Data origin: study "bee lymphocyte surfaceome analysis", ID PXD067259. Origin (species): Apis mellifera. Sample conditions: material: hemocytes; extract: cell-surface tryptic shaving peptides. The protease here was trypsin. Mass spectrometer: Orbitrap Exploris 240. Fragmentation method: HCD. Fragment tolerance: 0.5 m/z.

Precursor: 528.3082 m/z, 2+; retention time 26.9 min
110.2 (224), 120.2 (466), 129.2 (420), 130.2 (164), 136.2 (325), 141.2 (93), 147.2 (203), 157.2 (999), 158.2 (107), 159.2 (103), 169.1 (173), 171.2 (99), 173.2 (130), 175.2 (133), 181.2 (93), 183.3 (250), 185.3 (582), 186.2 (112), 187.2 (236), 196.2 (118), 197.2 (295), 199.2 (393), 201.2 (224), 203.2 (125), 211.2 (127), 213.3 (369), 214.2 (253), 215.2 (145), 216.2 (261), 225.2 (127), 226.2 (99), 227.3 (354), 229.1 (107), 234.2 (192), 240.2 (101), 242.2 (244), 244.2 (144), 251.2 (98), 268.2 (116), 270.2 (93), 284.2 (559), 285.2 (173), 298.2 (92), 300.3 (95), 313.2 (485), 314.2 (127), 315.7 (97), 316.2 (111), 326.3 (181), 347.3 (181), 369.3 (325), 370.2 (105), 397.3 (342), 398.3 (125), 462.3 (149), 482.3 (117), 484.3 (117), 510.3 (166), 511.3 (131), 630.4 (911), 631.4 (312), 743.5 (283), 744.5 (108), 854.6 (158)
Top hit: ALQLPADISK
Confidence: very high
Not ruled out: none close
Chemical formula: C47H82N12O15
Calculated monoisotopic mass: 1054.6023 Da
Cleavages seen: 7 of 9
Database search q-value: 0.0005
Species: Apis mellifera
Measured neutral mass: 1054.602 Da
Residues the ladder does not order: A1-L2, P5-A6
Annotation: a2+ = 157.2; y6+ = 630.4; b2+ = 185.3; b3+ = 313.2; y1-H2O+ = 129.2; y6+ isotope = 631.4; y7+ = 743.5; y2-H2O+ = 216.2; y1+ = 147.2; y2+ = 234.2; y3+ = 347.3; y8-NH3+ = 854.6; y4+ = 462.3; y7+ isotope = 744.5; y6++ = 315.7